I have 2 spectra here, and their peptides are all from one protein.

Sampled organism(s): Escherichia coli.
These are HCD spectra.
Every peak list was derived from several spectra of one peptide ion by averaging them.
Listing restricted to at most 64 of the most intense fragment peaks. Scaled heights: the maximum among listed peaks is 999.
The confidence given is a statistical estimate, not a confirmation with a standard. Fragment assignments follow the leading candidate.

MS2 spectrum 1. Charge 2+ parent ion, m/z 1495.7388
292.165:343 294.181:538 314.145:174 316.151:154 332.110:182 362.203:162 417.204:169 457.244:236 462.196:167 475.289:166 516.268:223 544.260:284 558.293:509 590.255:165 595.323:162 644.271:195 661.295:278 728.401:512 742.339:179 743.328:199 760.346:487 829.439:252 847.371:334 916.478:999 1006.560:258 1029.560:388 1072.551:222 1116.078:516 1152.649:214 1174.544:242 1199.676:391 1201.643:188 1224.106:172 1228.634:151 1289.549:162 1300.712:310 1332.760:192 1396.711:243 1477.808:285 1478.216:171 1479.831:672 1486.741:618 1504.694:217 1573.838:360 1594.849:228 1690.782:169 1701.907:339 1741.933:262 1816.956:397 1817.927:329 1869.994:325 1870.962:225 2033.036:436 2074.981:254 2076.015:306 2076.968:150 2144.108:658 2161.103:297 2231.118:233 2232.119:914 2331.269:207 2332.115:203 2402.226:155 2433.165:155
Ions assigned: 294.181 = y2 +KF, 457.244 = y3 +Y, 558.293 = y4 +T, 728.401 = y6 +GI, 829.439 = y7 +T, 916.478 = y8 +S, 1029.560 = y9 +I, 1199.676 = y11 +GL, 1300.712 = y12 +T, 1573.838 = y14 +SW, 1701.907 = y15 +K, 1816.956 = y16 +D, 2144.108 = y19 +PMV, 1072.551 = y19++, 2231.118 = y20 +S, 1116.078 = y20++, 1224.106 = y22++ +TD, 316.151 = b3 +LSD, 544.260 = b5 +EV, 760.346 = b7 +TD, 847.371 = b8 +S, 1174.544 = b11 +PMV, 1289.549 = b12 +D, 1504.694 = b14 +KS, 1690.782 = b15 +W, 2074.981 = b19, 2433.165 = b23, 742.339 = b7-H2O, 516.268 = a5, 292.165 = int. YK, 332.110 = int. SDE, 2076.015 = b19 isotope
Top candidate: LSDEVTDSPMVDKSWTGLISTGITYKF (secure, 99%)

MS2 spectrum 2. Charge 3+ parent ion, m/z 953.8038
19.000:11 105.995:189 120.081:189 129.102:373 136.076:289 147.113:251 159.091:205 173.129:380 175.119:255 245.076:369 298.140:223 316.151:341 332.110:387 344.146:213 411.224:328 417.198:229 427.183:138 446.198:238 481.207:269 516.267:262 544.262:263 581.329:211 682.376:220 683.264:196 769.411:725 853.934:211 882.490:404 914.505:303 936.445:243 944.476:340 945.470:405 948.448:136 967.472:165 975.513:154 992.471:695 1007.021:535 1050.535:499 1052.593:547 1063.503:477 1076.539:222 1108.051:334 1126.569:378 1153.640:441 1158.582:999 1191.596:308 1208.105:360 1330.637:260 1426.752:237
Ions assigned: 147.113 = y1 +K, 411.224 = y3 +TY, 581.329 = y5 +GI, 682.376 = y6 +T, 769.411 = y7 +S, 882.490 = y8 +I, 1052.593 = y10 +GL, 1153.640 = y11 +T, 1426.752 = y13 +SW, 1007.021 = y18++, 1050.535 = y19++ +S, 1108.051 = y20++ +D, 1158.582 = y21++ +T, 1208.105 = y22++ +V, 316.151 = b3 +LSD, 544.262 = b5 +EV, 129.102 = y1-H2O, 1126.569 = y21-CH4SO++, 298.140 = b3-H2O, 427.183 = b4-H2O, 173.129 = a2, 516.267 = a5, 245.076 = int. DE, 332.110 = int. SDE, 344.146 = int. DEV, 136.076 = Y immonium, 159.091 = W immonium
Top candidate: LSDEVTDSPM[+15.9949]VDKSWTGLISTGITYK (secure, 99%)

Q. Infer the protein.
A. MltA-interacting protein (mipA, P0A908).

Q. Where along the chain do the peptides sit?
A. LSDEVTDSPMVDKSWTGLISTGITYK (222-247), LSDEVTDSPMVDKSWTGLISTGITYKF (222-248).

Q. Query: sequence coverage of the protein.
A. Covered: 27 of 248 residues = 11%.